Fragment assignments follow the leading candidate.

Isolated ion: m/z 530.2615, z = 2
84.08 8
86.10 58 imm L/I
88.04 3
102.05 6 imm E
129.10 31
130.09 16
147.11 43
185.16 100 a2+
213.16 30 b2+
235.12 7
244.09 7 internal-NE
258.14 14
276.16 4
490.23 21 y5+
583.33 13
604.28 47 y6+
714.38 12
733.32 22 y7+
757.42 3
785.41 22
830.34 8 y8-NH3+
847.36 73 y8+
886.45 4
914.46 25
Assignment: VLNENGGNSR, probability 90%
Monoisotopic mass: 1058.5105 Da; Intensity explained: 64%; Cleavages seen: 4 of 9; Organism: Pseudomonas putida; Observed mass: 1058.508 Da; Residues the ladder does not order: V1-L2, G6-R10

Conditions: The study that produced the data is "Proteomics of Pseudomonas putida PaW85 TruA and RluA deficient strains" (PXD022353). Biological source: Pseudomonas putida KT2440. Experimental condition: strain: PaW85 (KT2440 isogenic); material: whole cells; genotype: truA deletion; medium: M9 glucose + casamino acids; time: mid-log phase. Proteolytic enzyme: trypsin. Instrument: LTQ Orbitrap XL.